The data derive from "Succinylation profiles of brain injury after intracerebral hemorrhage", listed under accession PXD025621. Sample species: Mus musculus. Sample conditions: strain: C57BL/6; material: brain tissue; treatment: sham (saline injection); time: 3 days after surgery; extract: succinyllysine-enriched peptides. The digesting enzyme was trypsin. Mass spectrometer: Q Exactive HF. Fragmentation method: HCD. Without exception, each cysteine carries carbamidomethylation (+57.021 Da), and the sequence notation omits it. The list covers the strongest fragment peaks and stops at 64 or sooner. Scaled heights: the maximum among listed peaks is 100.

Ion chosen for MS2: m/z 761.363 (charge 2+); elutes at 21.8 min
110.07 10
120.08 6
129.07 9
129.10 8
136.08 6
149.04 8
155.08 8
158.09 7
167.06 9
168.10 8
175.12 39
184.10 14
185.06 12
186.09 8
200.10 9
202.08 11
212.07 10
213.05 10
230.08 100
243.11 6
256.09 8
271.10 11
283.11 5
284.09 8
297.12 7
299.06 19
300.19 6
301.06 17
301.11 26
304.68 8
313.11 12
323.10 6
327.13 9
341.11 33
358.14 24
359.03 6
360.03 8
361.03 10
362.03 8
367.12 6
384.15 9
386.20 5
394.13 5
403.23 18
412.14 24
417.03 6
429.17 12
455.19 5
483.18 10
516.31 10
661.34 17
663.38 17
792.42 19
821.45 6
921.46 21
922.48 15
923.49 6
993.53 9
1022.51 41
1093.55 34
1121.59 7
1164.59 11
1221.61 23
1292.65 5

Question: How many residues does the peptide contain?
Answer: Length: 13 residues.

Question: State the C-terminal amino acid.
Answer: Arginine, R.

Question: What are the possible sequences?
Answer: DNAGAATEEFIK(+100.02)R
Confidence in the match: high
Also possible: none found

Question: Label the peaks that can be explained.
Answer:
230.08 → b2+
1022.51 → y7+
175.12 → y1+
1093.55 → y8+
341.11 → b4-NH3+
301.11 → b3+
358.14 → b4+
412.14 → b5-NH3+
1221.61 → y10+
921.46 → y6+
792.42 → y5+
403.23 → y2+
663.38 → y4+
429.17 → b5+
1164.59 → y9+
202.08 → a2+
213.05 → b2-NH3+
212.07 → b2-H2O+
516.31 → y3+
129.07 → AG internal
200.10 → AGA internal
284.09 → b3-NH3+
186.09 → NA internal
158.09 → y1-NH3+
243.11 → NAG internal
120.08 → immonium F
283.11 → b3-H2O+
1292.65 → y11+
386.20 → y2-NH3+